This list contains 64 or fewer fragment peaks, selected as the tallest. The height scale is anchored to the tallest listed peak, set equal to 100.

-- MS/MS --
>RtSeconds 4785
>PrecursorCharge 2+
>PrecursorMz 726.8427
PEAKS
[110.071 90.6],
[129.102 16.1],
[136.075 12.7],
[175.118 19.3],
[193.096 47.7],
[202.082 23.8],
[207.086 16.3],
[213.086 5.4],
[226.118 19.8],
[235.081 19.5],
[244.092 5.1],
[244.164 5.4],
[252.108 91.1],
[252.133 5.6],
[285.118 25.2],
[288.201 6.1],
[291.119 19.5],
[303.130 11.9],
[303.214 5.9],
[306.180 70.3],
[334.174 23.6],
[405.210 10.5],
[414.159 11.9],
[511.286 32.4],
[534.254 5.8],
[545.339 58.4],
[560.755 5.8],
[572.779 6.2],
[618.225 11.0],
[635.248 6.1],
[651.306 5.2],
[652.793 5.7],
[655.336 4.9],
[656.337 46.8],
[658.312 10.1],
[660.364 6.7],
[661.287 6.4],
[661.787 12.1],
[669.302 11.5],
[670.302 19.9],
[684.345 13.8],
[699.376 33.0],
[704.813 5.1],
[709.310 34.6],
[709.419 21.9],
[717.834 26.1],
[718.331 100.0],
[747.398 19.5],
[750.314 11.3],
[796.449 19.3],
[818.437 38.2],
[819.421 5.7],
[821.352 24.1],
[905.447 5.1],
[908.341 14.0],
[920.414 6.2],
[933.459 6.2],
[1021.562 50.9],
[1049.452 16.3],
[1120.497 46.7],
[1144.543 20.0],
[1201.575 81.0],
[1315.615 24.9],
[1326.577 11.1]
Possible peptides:
- HNGPNDASDGTVRL (prob. 99%)
Calculated monoisotopic mass: 1451.6753 Da; Source protein: Heterogeneous nuclear ribonucleoprotein H3 (HNRNPH3, P31942); Location: 7-20; Taxon: Homo sapiens; Order taken from the database: P4-N5, G10-V12
Interpreted peaks: 110.07 imm H; 235.08 b2-NH3; 252.11 b2; 288.20 y2; 291.12 b3-H2O; 545.34 y5; 572.78 y11^2+; 618.23 b6-NH3; 635.25 b6; 658.31 y13^2+; 660.36 y6; 661.29 b13^2+; 717.83 precursor-H2O^2+; 718.33 precursor-NH3^2+; 747.40 y7; 818.44 y8; 908.34 b9; 933.46 y9; 1144.54 y11; 1201.58 y12; 1315.62 y13

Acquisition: Sampled organism(s): Homo sapiens. Sample conditions: material: glioblastoma cell line cells. How were the ions fragmented? By HCD.